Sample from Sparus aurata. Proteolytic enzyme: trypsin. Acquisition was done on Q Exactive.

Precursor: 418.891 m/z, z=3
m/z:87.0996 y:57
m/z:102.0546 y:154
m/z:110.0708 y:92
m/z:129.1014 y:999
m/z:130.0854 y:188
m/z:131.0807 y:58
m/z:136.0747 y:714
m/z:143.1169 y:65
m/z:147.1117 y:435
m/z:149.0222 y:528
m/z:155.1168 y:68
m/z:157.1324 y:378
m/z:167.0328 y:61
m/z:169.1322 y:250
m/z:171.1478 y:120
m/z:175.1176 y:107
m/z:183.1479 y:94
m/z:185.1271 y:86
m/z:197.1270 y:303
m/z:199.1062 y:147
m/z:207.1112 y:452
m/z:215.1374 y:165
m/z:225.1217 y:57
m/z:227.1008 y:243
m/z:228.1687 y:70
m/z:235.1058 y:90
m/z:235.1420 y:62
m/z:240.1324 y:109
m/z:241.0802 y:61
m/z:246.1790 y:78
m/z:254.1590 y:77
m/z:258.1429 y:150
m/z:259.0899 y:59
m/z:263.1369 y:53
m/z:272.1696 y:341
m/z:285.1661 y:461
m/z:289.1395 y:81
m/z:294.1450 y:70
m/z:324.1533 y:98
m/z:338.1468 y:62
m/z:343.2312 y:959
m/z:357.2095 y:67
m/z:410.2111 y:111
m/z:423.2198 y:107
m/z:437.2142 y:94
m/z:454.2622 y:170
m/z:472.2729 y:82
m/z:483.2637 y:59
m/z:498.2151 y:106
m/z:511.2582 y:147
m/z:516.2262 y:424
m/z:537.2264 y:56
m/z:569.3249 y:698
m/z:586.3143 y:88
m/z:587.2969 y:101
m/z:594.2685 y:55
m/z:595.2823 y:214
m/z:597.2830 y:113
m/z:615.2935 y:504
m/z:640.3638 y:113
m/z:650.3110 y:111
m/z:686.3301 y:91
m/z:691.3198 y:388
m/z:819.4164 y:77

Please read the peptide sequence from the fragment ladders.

The uncharged mass of the precursor at m/z 418.891 (3+) is 1253.651 Da.

y series, read from the C-terminus, starting from water plus a proton (19.018):
y1 147.1117: +128.0939 = K
y2 246.1790: +99.0673 = V
y3 343.2312: +97.0522 = P
y4 472.2729: +129.0417 = E
y5 569.3249: +97.0520 = P
y6 640.3638: +71.0389 = A
Intact peptide (MH+) less the final y ion: 614.29 = a stretch of undetermined residues

Start at 1.007 (a proton) and follow the b series from the N-terminus:
b2 258.1429: +257.1356 = a gap that may be A + W, or E + K, or R + T (this step gives no order)
b4 516.2262: +258.0833 = a mass that would fit E + E
b5 615.2935: +99.0673 = V
b6 686.3301: +71.0366 = A

Partial sequence: {257.1356}{258.0833}VAPEPVK.

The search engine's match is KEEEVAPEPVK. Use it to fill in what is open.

Gap 257.1356 -> KE (257.138)
Gap 258.0833 -> EE (258.085)
Its calculated mass is 1253.650 Da, and the precursor gives 1253.651.

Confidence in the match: very strong
Peak identities:
  129.1014 y1-H2O
  343.2312 y3
  569.3249 y5
  615.2935 b5
  285.1661 y5++
  147.1117 y1
  516.2262 b4
  130.0854 y1-NH3
  454.2622 y4-H2O
  102.0546 immonium E
  258.1429 b2
  640.3638 y6
  597.2830 b5-H2O
  240.1324 b2-H2O
  423.2198 internal PEPV
  498.2151 b4-H2O
  587.2969 a5
  324.1533 internal PEP
  686.3301 b6
  472.2729 y4
  246.1790 y2
  228.1687 y2-H2O